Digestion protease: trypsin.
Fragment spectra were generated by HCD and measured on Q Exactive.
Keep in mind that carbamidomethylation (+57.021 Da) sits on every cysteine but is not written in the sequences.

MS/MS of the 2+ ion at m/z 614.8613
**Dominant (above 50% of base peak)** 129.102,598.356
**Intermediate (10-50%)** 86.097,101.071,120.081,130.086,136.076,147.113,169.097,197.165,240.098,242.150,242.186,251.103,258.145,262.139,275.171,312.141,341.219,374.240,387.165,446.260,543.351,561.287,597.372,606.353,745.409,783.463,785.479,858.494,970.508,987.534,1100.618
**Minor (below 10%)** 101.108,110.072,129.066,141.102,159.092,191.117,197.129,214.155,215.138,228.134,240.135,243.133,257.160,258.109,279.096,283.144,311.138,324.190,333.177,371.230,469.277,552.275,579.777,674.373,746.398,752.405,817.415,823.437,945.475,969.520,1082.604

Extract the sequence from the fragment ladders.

Neutral precursor mass: 1227.708 Da, from m/z 614.8613 at charge 2+.

Here is the y series, read from the C-terminus and starting from water plus a proton (19.018):
y1 147.113: +128.095 = K
y2 262.139: +115.026 = D
y3 333.177: +71.038 = A
y4 446.260: +113.083 = L/I
y5 561.287: +115.027 = D
y6 674.373: +113.086 = L/I
y7 745.409: +71.036 = A
y8 858.494: +113.085 = L/I
y9 987.534: +129.040 = E
y10 1100.618: +113.084 = L/I
Interval from the last y ion to the full peptide (MH+): 128.10 = K

b ions: N-terminus first, starting mass one proton (1.007):
b2 242.186: +241.179 = a gap, perhaps K + L/I
b3 371.230: +129.044 = E
b 783.463: +412.233 = a gap (residues unknown)
b 1082.604: +299.141 = a gap (residues unknown)
From the last b ion up to MH+ less water: 128.10 = K

Peptide match KLEIAIDLADK; calc. mass 1227.707 Da. Note that the steps do not separate L from I.

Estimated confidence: near certain
Marked peaks: {"y1-H2O": 129.102, "imm(L/I)": 86.097, "y1": 147.113, "y9": 987.534, "y10": 1100.618, "y7": 745.409, "y2": 262.139, "y4": 446.260, "y8": 858.494, "y1-NH3": 130.086, "prec-NH3(2+)": 606.353, "y9-NH3": 970.508, "b7": 783.463, "y5": 561.287, "b2": 242.186, "y3": 333.177, "y6": 674.373, "y9-H2O": 969.520, "b3": 371.230, "a1": 101.108, "b10": 1082.604}